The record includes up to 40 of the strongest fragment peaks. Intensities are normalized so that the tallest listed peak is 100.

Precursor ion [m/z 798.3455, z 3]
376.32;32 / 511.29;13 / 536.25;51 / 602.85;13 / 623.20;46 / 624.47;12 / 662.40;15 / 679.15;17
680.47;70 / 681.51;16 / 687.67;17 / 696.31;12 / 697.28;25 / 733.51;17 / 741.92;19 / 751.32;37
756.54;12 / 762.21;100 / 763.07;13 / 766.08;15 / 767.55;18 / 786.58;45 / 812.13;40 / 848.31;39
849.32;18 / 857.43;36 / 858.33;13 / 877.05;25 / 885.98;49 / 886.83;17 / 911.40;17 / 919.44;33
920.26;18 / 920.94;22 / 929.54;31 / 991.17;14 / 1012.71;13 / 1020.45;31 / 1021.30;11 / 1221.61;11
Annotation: 376.32 is y1; 536.25 is y2; 623.20 is y3; 662.40 is y4-H2O; 680.47 is y4; 681.51 is y4 M+1; 687.67 is y11²⁺; 741.92 is b12²⁺; 751.32 is y5; 848.31 is b5; 849.32 is b5 M+1; 857.43 is b14²⁺; 877.05 is b15-H2O²⁺; 885.98 is b15²⁺; 911.40 is y6; 919.44 is b6; 920.26 is b6 M+1; 929.54 is b16²⁺; 1020.45 is b7; 1021.30 is b7 M+1; 1221.61 is b10
Candidate peptides:
- [TMT6plex]-PNC[Carbamidomethyl]SC[Carbamidomethyl]ATGGSC[Carbamidomethyl]TC[Carbamidomethyl]AGSC[Carbamidomethyl]K[TMT6plex] (confidence 99%)
Modified residues: a TMT 6/10/11-plex tag on the N-terminus, carbamidomethylation on C3, carbamidomethylation on C5, carbamidomethylation on C11, carbamidomethylation on C13, carbamidomethylation on C17 and a TMT 6/10/11-plex tag on K18; Chemical formula: C85[13C]8H155N27[15N]2O34S5; Error: +1.8 ppm; Share of listed intensity explained: 59%; Bond coverage: 10 of 17; Taxon: Homo sapiens; Observed mass: 2392.015 Da

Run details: Species: Homo sapiens. Sample conditions: material: cell line lysate. Protease: trypsin. Fragment spectra were generated by CID and measured on Orbitrap Fusion. Expect fragment mass errors of up to 0.5 m/z.